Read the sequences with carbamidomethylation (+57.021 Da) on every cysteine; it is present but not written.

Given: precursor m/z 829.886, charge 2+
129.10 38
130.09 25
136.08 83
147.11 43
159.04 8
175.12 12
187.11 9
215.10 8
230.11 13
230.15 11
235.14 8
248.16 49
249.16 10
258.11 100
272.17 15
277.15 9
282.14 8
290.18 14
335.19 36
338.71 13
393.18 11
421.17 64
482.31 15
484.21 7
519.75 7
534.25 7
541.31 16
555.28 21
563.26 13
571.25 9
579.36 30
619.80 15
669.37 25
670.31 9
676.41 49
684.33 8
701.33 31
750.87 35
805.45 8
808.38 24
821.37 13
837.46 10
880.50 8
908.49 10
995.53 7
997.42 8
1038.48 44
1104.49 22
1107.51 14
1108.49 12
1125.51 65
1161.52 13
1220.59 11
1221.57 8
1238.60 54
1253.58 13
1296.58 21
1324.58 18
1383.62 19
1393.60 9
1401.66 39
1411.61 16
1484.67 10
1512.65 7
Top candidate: [Carbamyl]-DVYLSPRDDGYSTK
Certainty: 99%
Modifications: carbamylation on the N-terminus; Theoretical neutral mass: 1657.7584 Da; Explained intensity: 75%; Backbone bonds with an ion: 10 of 13; Measured neutral mass: 1657.757 Da; Order not fixed by the main ion series: P6-D9
Peaks accounted for: 147.11: y1 | 248.16: y2 | 335.19: y3 | 555.28: y5 | 1038.48: y9 | 519.75: y9++ | 1125.51: y10 | 563.26: y10++ | 1238.60: y11 | 619.80: y11++ | 1401.66: y12 | 701.33: y12++ | 750.87: y13++ | 159.04: b1 | 258.11: b2 | 421.17: b3 | 534.25: b4 | 1104.49: b9 | 1161.52: b10 | 1324.58: b11 | 1411.61: b12 | 1512.65: b13 | 129.10: y1-H2O | 130.09: y1-NH3 | 230.15: y2-H2O | 1107.51: y10-H2O | 1108.49: y10-NH3 | 1220.59: y11-H2O | 1221.57: y11-NH3 | 1393.60: b12-H2O | 230.11: a2 | 1296.58: a11 | 1383.62: a12 | 1484.67: a13 | 821.37: parent-NH3++ | 249.16: internal-YL-CO | 277.15: internal-YL | 484.21: internal-PRDD | 136.08: imm. Y

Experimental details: Sample species: Homo sapiens. Sample conditions: clinical group: histologically normal; time: fetal; material: testis; extract: basic reversed-phase peptide fractionation; method: basic reversed-phase fractionation, LTQ Orbitrap Elite; fraction: 11. The protease here was trypsin. Fragmentation: HCD.